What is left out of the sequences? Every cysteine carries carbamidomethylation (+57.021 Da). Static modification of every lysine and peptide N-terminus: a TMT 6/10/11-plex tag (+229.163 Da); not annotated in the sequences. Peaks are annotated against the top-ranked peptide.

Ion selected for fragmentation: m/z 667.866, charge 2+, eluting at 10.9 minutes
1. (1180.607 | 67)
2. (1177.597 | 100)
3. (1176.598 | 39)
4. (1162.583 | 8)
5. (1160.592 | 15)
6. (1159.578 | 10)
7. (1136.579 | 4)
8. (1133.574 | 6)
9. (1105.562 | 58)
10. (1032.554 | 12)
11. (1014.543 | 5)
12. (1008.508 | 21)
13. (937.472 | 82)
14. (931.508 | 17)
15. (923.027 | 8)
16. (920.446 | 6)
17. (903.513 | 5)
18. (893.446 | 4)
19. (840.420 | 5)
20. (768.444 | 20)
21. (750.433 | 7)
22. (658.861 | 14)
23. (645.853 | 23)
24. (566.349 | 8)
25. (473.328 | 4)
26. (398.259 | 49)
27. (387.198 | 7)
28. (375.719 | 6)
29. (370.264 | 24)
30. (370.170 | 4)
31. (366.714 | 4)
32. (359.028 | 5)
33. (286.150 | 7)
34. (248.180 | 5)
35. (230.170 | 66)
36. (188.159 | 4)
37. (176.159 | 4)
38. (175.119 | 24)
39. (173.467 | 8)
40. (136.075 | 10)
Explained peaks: 175.119 y1 +R, 840.420 y7, 937.472 y8 +P, 1008.508 y9 +A, 398.259 b2 +PA, 566.349 b4 +PA, 768.444 b6 +TT, 931.508 b7 +Y, 1032.554 b8 +T, 286.150 y2-NH3, 387.198 y3-NH3, 920.446 y8-NH3, 750.433 b6-H2O, 1014.543 b8-H2O, 370.264 a2, 903.513 a7, 658.861 precursor-H2O²⁺, 136.075 Imm-Y, 230.170 cleaved tag
Proposed peptide: PAPATTYTQR [confident]
Intensity explained: 50%; Bonds covered: 8 of 9; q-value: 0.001; Protein match: Nucleoporin NUP152 (NUP152, G0SDP9); Protein's organism: Chaetomium thermophilum; Measured neutral mass: 1333.717 Da; Residues whose order the peaks leave open: none

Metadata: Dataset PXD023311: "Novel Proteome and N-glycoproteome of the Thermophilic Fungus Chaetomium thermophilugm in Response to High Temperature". The sample originates from Thermochaetoides thermophila. Enzyme: trypsin. The spectra come from Q Exactive Plus, and fragmentation was by HCD.